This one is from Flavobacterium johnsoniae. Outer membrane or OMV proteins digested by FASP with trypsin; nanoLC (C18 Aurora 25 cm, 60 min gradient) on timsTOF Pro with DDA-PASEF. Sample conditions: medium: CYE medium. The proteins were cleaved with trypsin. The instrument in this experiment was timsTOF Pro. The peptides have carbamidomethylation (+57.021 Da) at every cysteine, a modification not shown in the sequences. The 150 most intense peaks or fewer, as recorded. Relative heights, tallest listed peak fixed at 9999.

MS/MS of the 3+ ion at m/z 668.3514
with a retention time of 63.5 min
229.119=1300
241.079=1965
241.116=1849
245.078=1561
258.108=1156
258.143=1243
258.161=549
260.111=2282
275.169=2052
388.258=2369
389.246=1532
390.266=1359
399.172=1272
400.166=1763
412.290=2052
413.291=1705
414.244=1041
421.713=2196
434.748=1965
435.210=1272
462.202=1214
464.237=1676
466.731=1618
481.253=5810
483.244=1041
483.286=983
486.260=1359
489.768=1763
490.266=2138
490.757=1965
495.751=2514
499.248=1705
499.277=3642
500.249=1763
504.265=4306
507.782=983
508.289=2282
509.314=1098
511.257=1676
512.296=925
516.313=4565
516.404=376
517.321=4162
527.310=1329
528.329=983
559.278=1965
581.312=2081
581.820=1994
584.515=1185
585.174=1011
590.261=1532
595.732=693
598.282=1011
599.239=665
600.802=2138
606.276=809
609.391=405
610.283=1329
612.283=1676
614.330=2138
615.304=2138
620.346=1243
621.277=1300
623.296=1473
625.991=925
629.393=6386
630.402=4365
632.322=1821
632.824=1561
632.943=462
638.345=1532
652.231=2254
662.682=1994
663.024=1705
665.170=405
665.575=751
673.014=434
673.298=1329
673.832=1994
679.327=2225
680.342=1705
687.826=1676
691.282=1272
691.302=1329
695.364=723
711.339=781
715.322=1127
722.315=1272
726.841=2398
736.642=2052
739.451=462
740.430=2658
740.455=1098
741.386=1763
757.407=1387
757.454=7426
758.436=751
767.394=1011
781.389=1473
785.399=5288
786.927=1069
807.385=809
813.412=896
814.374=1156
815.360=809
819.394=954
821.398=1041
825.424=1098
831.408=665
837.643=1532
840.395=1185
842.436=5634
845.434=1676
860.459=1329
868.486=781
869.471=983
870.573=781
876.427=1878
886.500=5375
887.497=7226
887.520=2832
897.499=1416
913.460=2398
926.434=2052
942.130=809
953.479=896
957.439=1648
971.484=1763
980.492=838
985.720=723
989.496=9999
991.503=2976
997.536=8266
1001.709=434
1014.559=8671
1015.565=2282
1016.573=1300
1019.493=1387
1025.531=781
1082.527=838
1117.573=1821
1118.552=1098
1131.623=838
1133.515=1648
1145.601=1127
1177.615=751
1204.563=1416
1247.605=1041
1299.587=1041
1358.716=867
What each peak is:
m/z 275.169: y(2)
m/z 388.258: y(3)
m/z 516.313: y(4)
m/z 629.393: y(5)
m/z 757.454: y(6)
m/z 886.500: y(7)
m/z 1014.559: y(8)
m/z 507.782: y(8)^2
m/z 581.312: y(9)^2
m/z 412.290: b(4)
m/z 527.310: b(5)
m/z 785.399: b(7)
m/z 842.436: b(8)
m/z 421.713: b(8)^2
m/z 989.496: b(9)
m/z 1117.573: b(10)
m/z 559.278: b(10)^2
m/z 687.826: b(12)^2
m/z 258.143: y(2)-NH3
m/z 740.430: y(6)-NH3
m/z 868.486: y(7)-H2O
m/z 869.471: y(7)-NH3
m/z 434.748: y(7)-H2O^2
m/z 997.536: y(8)-NH3
m/z 499.277: y(8)-NH3^2
m/z 509.314: b(5)-H2O
m/z 638.345: b(6)-H2O
m/z 767.394: b(7)-H2O
m/z 971.484: b(9)-H2O
m/z 679.327: b(12)-NH3^2
m/z 757.407: a(7)
m/z 662.682: parent-NH3^3
m/z 229.119: internal LD
m/z 245.078: internal DE
m/z 258.108: internal QE
m/z 499.248: internal QEQL
m/z 630.402: y(5) 13C
m/z 1015.565: y(8) 13C
m/z 1016.573: y(8) 13C2
Suggested sequence: GLKLDEEGFQEQLQLQK
Estimated confidence: 0.99
Mods: none
Bond coverage: 11 of 16
From protein: Alanine--tRNA ligase (alaS, A5FIP9)
Protein positions: 429-445
Order taken from the database: G1-L4, Q16-K17